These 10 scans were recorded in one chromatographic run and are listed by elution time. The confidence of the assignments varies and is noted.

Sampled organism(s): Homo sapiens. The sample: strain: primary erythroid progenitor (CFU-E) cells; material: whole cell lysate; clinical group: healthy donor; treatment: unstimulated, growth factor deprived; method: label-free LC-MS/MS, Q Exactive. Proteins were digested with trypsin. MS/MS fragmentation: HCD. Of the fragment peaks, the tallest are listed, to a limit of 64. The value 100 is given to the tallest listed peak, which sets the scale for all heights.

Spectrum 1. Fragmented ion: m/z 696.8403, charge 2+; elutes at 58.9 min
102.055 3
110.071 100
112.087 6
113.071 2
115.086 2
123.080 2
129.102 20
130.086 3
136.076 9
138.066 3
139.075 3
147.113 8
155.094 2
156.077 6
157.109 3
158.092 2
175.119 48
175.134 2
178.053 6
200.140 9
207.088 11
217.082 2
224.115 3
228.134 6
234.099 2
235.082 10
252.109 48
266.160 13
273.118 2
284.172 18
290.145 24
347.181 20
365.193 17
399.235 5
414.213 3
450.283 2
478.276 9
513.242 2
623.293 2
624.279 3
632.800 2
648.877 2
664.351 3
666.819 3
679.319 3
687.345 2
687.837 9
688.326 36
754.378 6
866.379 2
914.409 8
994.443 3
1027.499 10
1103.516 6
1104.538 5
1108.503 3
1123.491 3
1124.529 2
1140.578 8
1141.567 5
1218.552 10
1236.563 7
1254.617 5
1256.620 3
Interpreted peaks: y1 = 147.113, y2 = 284.172, y4 = 513.242, y6 = 754.378, y7 = 914.409, y8 = 1027.499, y9 = 1140.578, y10 = 1254.617, b2 = 252.109, b3 = 365.193, b4 = 478.276, b10^2 = 623.293, y1-18 = 129.102, y1-17 = 130.086, y2-18 = 266.160, y5-17 = 624.279, b2-18 = 234.099, b2-17 = 235.082, b3-18 = 347.181, a2 = 224.115, a4 = 450.283, p-18^2 = 687.345, p-17^2 = 687.837, int. NI-28 = 200.140, int. NI = 228.134, imm(H) = 110.071
Matches:
  HNIIC[+57.0215]LQNDHK as its M+1 isotope	high
Chemical formula: C58H94N20O18S | Calculated monoisotopic mass: 1390.6776 Da | Precursor neutral mass: 1391.666 Da (M+1 peak) | Residues the ladder does not order: L6-Q7, N8-D9

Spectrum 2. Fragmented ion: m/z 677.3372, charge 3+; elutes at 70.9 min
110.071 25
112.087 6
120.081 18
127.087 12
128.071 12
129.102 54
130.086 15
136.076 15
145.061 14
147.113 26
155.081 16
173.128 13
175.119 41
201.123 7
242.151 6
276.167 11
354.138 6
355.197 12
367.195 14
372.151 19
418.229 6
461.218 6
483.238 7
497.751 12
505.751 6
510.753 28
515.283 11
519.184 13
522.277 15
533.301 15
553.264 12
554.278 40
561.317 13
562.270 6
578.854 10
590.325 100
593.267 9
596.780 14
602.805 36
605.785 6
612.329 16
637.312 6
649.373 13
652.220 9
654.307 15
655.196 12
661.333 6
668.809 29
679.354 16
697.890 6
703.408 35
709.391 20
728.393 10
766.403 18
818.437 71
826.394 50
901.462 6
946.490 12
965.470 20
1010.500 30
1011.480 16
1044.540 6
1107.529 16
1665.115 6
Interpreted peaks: y1 = 147.113, y4 = 418.229, y5 = 515.283, y6 = 612.329, y7 = 709.391, y8 = 766.403, y10 = 1010.500, y10^2 = 505.751, y11^2 = 554.278, y12^2 = 602.805, b4 = 355.197, b9 = 826.394, y1-18 = 129.102, y1-17 = 130.086, y11-64^2 = 522.277, b7-18 = 654.307
Matches:
  VPASETSPGPPPM[+15.9949]GPPPPSSK	very high
Chemical formula: C89H140N22O30S | Calculated monoisotopic mass: 2028.9826 Da | Mass error: +3.5 ppm | Precursor neutral mass: 2028.990 Da | Residues the ladder does not order: V1-S4, E5-G9, P12-M13, P18-S20

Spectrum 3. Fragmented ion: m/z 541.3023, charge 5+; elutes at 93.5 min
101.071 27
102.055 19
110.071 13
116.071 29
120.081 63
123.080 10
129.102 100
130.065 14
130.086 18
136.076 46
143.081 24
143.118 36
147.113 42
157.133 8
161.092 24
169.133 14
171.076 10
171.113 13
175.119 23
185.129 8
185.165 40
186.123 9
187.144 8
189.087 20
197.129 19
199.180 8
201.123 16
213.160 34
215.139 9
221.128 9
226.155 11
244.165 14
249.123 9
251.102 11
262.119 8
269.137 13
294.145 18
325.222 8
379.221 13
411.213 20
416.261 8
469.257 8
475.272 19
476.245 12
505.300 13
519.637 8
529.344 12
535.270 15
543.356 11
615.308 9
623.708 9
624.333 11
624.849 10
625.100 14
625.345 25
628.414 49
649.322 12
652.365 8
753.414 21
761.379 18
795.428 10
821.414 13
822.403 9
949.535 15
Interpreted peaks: y1 = 147.113, y5 = 505.300, y6 = 652.365, y7 = 753.414, y9 = 949.535, y9^2 = 475.272, y17^3 = 623.708, b2 = 189.087, y1-18 = 129.102, y1-17 = 130.086, y4-17^2 = 201.123, b2-18 = 171.076, a2 = 161.092, int. KPV = 325.222, imm(Q) = 101.071, imm(E) = 102.055, imm(F) = 120.081
Matches:
  STQLEM[+15.9949]QLEKPKPVKPVTFSTGIK	high
Chemical formula: C121H204N30O37S | Calculated monoisotopic mass: 2701.4724 Da | Mass error: +1.0 ppm | Precursor neutral mass: 2701.475 Da | Residues the ladder does not order: S1-T2, Q3-Q7, L8-K15, P16-V17, S20-I23

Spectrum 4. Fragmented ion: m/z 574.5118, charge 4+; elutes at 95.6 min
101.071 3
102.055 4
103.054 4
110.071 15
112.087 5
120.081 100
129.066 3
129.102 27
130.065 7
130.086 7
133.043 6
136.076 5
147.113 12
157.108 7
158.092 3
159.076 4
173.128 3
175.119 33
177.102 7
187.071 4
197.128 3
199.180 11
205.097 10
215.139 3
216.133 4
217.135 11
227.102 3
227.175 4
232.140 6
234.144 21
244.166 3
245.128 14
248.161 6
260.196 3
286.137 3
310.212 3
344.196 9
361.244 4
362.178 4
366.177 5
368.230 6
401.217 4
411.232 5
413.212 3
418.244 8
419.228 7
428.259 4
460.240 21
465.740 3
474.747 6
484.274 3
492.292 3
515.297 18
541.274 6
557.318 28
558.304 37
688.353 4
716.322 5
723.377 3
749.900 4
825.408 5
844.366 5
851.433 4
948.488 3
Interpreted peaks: y1 = 147.113, y2 = 234.144, y4 = 460.240, y6 = 688.353, y7 = 825.408, y7^2 = 413.212, y18^3 = 716.322, b2 = 205.097, y1-18 = 129.102, y1-17 = 130.086, y2-18 = 216.133, a2 = 177.102, int. HID = 366.177, int. PFLHID = 723.377, imm(E) = 102.055, imm(H) = 110.071, imm(F) = 120.081, imm(C(cam)) = 133.043
Matches:
  FGEC[+57.0215]SNKEC[+57.0215]PFLHIDPESK as its M+1 isotope	high
Chemical formula: C99H148N26O33S2 | Calculated monoisotopic mass: 2293.0144 Da | Precursor neutral mass: 2294.018 Da (M+1 peak) | Residues the ladder does not order: E3-L12, I14-D15, P16-E17

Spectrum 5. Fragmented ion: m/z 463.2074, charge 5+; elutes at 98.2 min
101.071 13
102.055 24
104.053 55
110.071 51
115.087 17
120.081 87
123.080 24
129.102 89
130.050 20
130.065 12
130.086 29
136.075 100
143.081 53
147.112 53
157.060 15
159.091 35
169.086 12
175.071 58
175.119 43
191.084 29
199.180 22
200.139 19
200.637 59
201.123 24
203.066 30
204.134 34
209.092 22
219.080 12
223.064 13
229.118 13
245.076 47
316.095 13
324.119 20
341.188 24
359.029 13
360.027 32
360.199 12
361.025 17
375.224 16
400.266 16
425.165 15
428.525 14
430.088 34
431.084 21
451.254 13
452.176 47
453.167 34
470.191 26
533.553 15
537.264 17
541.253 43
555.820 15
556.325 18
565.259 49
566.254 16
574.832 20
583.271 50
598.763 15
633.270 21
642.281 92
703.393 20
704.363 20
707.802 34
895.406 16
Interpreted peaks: y1 = 147.112, y2 = 204.134, y3 = 341.188, y8^2 = 541.253, y9^2 = 598.763, y10^2 = 642.281, y10^3 = 428.525, y11^2 = 707.802, b4 = 470.191, b5 = 583.271, y1-18 = 129.102, y1-17 = 130.086, y10-18^2 = 633.270, b2-17 = 209.092, b3-17 = 324.119, b4-18 = 452.176, b5-18 = 565.259, a1 = 101.071, int. DS-28 = 175.071, int. SM-28 = 191.084, int. LD-28 = 201.123, int. DS = 203.066, int. SM = 219.080, int. LD = 229.118, int. DE = 245.076, imm(E) = 102.055, imm(M) = 104.053, imm(H) = 110.071, imm(W) = 159.091
Matches:
  QPDELLDSMSDWC[+57.0215]KEHHGK	very high
Chemical formula: C97H146N28O34S2 | Calculated monoisotopic mass: 2310.9998 Da | Mass error: +0.4 ppm | Precursor neutral mass: 2311.001 Da | Residues the ladder does not order: Q1-E4, L6-S8, W12-H16

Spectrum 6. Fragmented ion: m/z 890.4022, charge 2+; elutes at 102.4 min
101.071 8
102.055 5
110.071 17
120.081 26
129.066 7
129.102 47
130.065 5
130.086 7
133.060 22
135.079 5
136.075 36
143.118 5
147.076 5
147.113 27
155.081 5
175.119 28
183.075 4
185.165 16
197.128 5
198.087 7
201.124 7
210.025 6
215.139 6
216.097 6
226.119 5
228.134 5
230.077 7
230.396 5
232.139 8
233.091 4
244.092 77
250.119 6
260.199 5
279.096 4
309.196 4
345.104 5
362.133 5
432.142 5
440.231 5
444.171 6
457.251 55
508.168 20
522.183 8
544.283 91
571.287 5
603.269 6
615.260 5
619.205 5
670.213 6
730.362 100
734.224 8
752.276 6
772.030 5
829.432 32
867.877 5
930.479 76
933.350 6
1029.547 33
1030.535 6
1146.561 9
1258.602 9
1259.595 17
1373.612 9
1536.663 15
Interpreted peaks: y1 = 175.119, y2 = 232.139, y4 = 457.251, y5 = 544.283, y6 = 730.362, y7 = 829.432, y8 = 930.479, y9 = 1029.547, b2 = 244.092, b4 = 522.183, b6-17 = 734.224, b8-18 = 933.350, a2 = 216.097, int. VT = 201.124, int. PQ = 226.119, int. DN = 230.077, int. YD = 279.096, int. DND = 345.104, int. DNDV = 444.171, int. YDND = 508.168, imm(Q) = 101.071, imm(Y) = 136.075
Matches:
  N[+0.9840]QYDNDVTVWSPQGR	low
  NQ[+0.9840]YDNDVTVWSPQGR	low
The site of the modification is ambiguous.
Precursor neutral mass: 1778.790 Da

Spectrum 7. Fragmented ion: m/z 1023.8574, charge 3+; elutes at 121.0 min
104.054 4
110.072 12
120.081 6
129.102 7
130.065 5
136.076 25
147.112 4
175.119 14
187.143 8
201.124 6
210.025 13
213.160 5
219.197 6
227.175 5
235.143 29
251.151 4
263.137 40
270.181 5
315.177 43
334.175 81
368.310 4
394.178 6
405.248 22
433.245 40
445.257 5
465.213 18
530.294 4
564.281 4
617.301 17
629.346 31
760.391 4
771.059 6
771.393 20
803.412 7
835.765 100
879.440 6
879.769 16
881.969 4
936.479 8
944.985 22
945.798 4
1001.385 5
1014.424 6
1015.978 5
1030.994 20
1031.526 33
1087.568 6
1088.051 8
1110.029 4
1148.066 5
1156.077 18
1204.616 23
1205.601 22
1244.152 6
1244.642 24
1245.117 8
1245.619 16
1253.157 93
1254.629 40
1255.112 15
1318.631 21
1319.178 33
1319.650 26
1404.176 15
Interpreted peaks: y1 = 175.119, y6 = 629.346, y6^2 = 315.177, y18^2 = 944.985, y21^2 = 1087.568, y22^2 = 1156.077, y23^2 = 1204.616, y24^2 = 1253.157, b2 = 263.137, b3 = 334.175, b4 = 433.245, b5 = 564.281, y18-17^2 = 936.479, y24-18^2 = 1244.152, y24-17^2 = 1244.642, a2 = 235.143, a4 = 405.248, int. TV = 201.124, int. HI = 251.151, int. VAV = 270.181, int. PPHI = 445.257, int. PPHIGD = 617.301, imm(M) = 104.054, imm(H) = 110.072, imm(Y) = 136.076
Matches:
  YVAVMPPHIGDQPLTGAYTVTLDGRGPSR as its M+1 isotope	high
Chemical formula: C136H214N38O41S | Calculated monoisotopic mass: 3067.5549 Da | Precursor neutral mass: 3068.550 Da (M+1 peak) | Residues the ladder does not order: Y1-V2, I9-D11, Q12-D23, G24-S28

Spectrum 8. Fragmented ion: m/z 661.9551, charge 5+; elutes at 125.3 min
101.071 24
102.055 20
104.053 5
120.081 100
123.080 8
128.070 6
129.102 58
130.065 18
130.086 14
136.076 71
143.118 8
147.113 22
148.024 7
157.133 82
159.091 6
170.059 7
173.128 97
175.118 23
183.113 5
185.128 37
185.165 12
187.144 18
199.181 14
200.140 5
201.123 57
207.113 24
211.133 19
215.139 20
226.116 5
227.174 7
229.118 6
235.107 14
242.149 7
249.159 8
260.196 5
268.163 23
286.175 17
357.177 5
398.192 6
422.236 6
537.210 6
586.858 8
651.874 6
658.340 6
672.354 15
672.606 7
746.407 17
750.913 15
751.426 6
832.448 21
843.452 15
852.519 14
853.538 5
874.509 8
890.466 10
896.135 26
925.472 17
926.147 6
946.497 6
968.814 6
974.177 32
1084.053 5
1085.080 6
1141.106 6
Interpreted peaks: y1 = 175.118, y8 = 746.407, y9 = 874.509, y12^2 = 586.858, y16^2 = 832.448, y25^3 = 896.135, y27^3 = 974.177, b2 = 185.128, b3 = 286.175, b3-18 = 268.163, a2 = 157.133, p-17^5 = 658.340, int. TV-28 = 173.128, int. TV-18 = 183.113, int. IT-28 = 187.144, int. TV = 201.123, int. FS-28 = 207.113, int. IT = 215.139, int. VE = 229.118, int. FS = 235.107, int. QVE = 357.177, imm(Q) = 101.071, imm(E) = 102.055, imm(F) = 120.081, imm(Y) = 136.076
Matches:
  AITVFSPDGHLFQVEYAQEAVKKGSTAVGVR as its M+1 isotope	high
Chemical formula: C149H234N40O45 | Calculated monoisotopic mass: 3303.7252 Da | Precursor neutral mass: 3304.739 Da (M+1 peak) | Residues the ladder does not order: A1-I2, F5-S6, P7-E15, Y16-E19, A20-K22, G24-V30

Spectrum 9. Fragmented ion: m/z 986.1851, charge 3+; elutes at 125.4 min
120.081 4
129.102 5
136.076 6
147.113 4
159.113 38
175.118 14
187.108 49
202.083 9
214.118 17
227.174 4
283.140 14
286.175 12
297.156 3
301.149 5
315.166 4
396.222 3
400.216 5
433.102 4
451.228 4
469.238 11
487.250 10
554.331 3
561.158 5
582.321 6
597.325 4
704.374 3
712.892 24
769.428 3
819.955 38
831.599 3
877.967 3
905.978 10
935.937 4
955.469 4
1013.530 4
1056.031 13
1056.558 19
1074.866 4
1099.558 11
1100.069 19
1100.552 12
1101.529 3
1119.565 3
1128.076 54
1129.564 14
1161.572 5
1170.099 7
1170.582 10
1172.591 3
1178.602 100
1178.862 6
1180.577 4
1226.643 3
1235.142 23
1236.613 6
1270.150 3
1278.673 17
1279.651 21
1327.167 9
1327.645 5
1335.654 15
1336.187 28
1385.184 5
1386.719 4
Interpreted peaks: y1 = 175.118, y12^2 = 712.892, y13^2 = 769.428, y14^2 = 819.955, y16^2 = 905.978, y20^2 = 1099.558, y21^2 = 1128.076, y22^2 = 1178.602, y23^2 = 1235.142, y24^2 = 1278.673, b2 = 187.108, b3 = 286.175, b4 = 400.216, b5 = 487.250, y4-17 = 597.325, y12-17^2 = 704.374, y21-17^2 = 1119.565, y22-17^2 = 1170.099, y23-17^2 = 1226.643, y24-17^2 = 1270.150, y25-17^2 = 1327.167, b5-18 = 469.238, b6-18 = 582.321, a2 = 159.113, int. NS = 202.083, int. VN = 214.118, int. VNS-18 = 283.140, int. NSI-18 = 297.156, int. VNS = 301.149, int. NSI = 315.166, y20^2 M+1 = 1100.069
Matches:
  SVVNSITGSSNVGDTLPTGQLSNIPWRR as its M+1 isotope	high
Chemical formula: C126H207N39O43 | Calculated monoisotopic mass: 2954.5210 Da | Precursor neutral mass: 2955.533 Da (M+1 peak) | Residues the ladder does not order: S1-V2, S9-V12, G13-D14, P17-R27

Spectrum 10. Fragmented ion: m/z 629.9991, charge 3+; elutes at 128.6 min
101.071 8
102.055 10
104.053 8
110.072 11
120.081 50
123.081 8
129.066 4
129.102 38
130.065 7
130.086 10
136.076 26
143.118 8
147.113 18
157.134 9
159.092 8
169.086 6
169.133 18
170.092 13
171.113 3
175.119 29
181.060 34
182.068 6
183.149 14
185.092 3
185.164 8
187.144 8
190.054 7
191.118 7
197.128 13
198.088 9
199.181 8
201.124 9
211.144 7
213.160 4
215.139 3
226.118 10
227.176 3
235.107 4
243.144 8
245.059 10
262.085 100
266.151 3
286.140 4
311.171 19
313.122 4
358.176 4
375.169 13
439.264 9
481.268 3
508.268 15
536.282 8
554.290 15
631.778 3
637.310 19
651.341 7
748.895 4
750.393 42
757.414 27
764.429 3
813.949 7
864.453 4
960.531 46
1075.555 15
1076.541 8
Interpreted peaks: y1 = 175.119, y3 = 508.268, y4 = 637.310, y5 = 750.393, y7 = 960.531, y8 = 1075.555, y12^2 = 757.414, y13^2 = 813.949, b2 = 262.085, b3 = 375.169, y12-17^2 = 748.895, b2-64 = 198.088, b2-17 = 245.059, b3-64 = 311.171, b8-64 = 864.453, int. PV-28 = 169.133, int. IP-28 = 183.149, int. PV = 197.128, int. IL-28 = 199.181, int. IP = 211.144, int. IL = 227.176, int. NK = 243.144, int. PVNK = 439.264, int. PVNKD = 554.290, int. PVNKDP = 651.341, imm(E) = 102.055, imm(M) = 104.053, imm(F) = 120.081, imm(W) = 159.092
Matches:
  NM[+15.9949]IPVNKDPILEFWR	very high
Chemical formula: C87H134N22O23S | Calculated monoisotopic mass: 1886.9713 Da | Mass error: +2.2 ppm | Precursor neutral mass: 1886.975 Da | Residues the ladder does not order: N1-M2, P4-K7, P9-I10, F13-W14